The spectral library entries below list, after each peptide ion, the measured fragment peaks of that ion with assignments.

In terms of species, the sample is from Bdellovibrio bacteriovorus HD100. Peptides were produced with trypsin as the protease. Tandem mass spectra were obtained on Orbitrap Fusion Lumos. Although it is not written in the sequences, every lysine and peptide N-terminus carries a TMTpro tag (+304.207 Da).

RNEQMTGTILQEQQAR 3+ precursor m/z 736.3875
175.119(82) "y1"
226.826(74)
338.706(35)
352.703(74) "b3(2+)"
416.733(64) "b4(2+)"
468.254(53)
482.253(41) "b5(2+)"
502.273(107) "y4"
518.779(30)
532.775(45) "b6(2+)"
561.288(51) "b7(2+)"
589.799(43)
597.814(56)
602.806(56) "b8-H2O(2+)"
611.811(206) "b8(2+)"
631.314(101) "y5"
654.356(42)
659.342(33) "b9-H2O(2+)"
668.353(165) "b9(2+)"
724.895(96) "b10(2+)"
730.716(159) "precursor-NH3(3+)"
759.372(198) "y6"
815.431(60) "b4-NH3"
853.443(58) "b12(2+)"
872.456(225) "y7"
985.540(75) "y8"
1017.006(132)
1023.510(148)
1024.010(340)
1025.514(489)
1026.016(1000)
1040.013(149)
1143.608(103) "y10"
1178.571(26)
1222.612(42) "b8"
1244.657(64) "y11"
1375.698(29) "y12"
1376.699(30) "y12+i"
1503.755(33) "y13"
1504.756(45) "y13+i"
Probability: 99%

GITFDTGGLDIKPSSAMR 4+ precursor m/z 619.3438
120.080(638) "Imm-F"
221.127(90)
226.817(257)
263.102(149) "int FD"
279.682(79)
305.213(200) "whole tag"
324.660(103) "y6(2+)"
343.160(98) "int GGLD"
346.139(83) "int TFD-H2O"
353.217(76)
362.235(381) "b1"
364.150(102) "int TFD"
388.286(269)
447.324(208) "a2"
451.319(166)
461.303(202)
464.228(76) "y4"
475.319(766) "b2"
489.763(86)
532.339(108)
540.810(403) "y7(2+)"
548.372(116) "a3"
551.260(104) "y5"
558.355(528) "b3-H2O"
576.366(1000) "b3"
597.351(433) "y8(2+)"
648.311(974) "y6"
654.865(525) "y9(2+)"
661.417(160) "int DIK"
695.444(89)
711.406(103) "y10(2+)"
723.434(219) "b4"
739.917(284) "y11(2+)"
768.428(464) "y12(2+)"
818.953(215) "y13(2+)"
838.461(475) "b5"
867.457(86) "y14-H2O(2+)"
876.462(102) "y14(2+)"
1053.547(203) "b8"
1375.713(79)
Probability: 99%

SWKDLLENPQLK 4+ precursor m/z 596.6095
175.086(199)
226.118(231) "int PQ"
226.811(211)
226.827(1000)
230.171(74)
337.731(64)
339.203(61) "int PQL"
386.748(132) "y4-NH3(2+)"
395.262(136) "y4(2+)"
415.183(66)
429.265(69)
435.258(99)
451.320(790) "y1"
508.341(225)
562.830(174)
563.331(987) "b4(2+)"
564.404(556) "y2"
581.327(158)
585.326(135)
585.828(293)
619.873(794) "b5(2+)"
653.363(143)
658.353(93)
666.857(125)
667.362(290)
676.417(286) "b6(2+)"
692.461(97) "y3"
717.448(145)
723.901(106)
740.436(120)
740.935(501) "b7(2+)"
780.921(125)
781.425(131)
789.508(103) "y4"
797.959(318) "b8(2+)"
845.508(188)
846.499(79)
856.528(74)
857.526(124)
964.510(70)
Probability: 99%

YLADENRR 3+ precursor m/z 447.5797
223.134(284) "y3(2+)"
226.822(478)
229.128(102)
246.156(820)
278.648(77) "y4-H2O(2+)"
279.144(160) "y4-NH3(2+)"
287.656(776) "y4(2+)"
305.214(199) "whole tag"
307.139(69)
323.223(85)
345.168(71) "y5(2+)"
348.254(140)
360.028(159)
361.025(178)
376.251(587)
418.296(166)
428.234(146) "y3-NH3"
437.228(119) "y7(2+)"
451.317(118)
468.277(697) "b1"
557.277(223) "y4-NH3"
574.301(139) "y4"
581.363(239) "b2"
590.295(269)
590.795(563)
592.301(274)
593.306(427)
620.392(70)
648.389(427)
664.368(87)
672.302(197) "y5-NH3"
732.401(427)
736.413(702)
738.418(1000)
743.342(385) "y6-NH3"
767.419(341) "b4"
813.416(109)
856.426(302) "y7-NH3"
873.449(85) "y7"
1019.498(83)
Probability: 99%